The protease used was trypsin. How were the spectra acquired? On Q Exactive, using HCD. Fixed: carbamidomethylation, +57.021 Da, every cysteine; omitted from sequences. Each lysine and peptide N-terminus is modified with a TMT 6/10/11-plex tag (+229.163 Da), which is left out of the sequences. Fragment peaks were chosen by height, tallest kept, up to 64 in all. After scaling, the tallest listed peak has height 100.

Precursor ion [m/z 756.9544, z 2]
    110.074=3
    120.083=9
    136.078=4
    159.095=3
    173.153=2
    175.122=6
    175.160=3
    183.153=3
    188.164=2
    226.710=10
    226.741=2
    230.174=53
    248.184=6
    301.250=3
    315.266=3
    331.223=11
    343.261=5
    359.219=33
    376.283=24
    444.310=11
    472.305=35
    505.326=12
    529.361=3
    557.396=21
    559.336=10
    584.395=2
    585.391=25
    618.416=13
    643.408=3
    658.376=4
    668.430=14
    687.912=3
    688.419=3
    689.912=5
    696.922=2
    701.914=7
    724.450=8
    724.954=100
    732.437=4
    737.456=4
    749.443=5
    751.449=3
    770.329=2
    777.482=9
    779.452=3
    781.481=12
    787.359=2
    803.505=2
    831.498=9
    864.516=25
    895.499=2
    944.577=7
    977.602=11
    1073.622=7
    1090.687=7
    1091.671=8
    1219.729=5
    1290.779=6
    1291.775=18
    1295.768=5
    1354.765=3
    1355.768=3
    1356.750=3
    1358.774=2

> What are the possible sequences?
ELIM(ox)YLEK (0.99)

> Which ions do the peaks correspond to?
imm Y 136.078; cleaved tag 230.174; a1 331.223; b1 359.219; y1 376.283; a2 444.310; b2 472.305; y2 505.326; a3 557.396; b3 585.391; y3 618.416; b4-CH4SO 668.430; prec-CH4SO²⁺ 724.954; b4 732.437; y4 781.481; b5-CH4SO 831.498; y5-CH4SO 864.516; b5 895.499; b6-CH4SO 944.577; y6-CH4SO 977.602; b7-CH4SO 1073.622; y7-CH4SO 1090.687

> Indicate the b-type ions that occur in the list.
b1, b2, b3, b4 and b5.

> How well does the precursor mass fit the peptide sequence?
The calculated m/z comes out at 756.9410, for an error of +17.7 ppm.

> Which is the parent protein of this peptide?
Glutathione S-transferase U5 (GSTU5, P46421), residues 132 to 139 (shared; other genes: 2).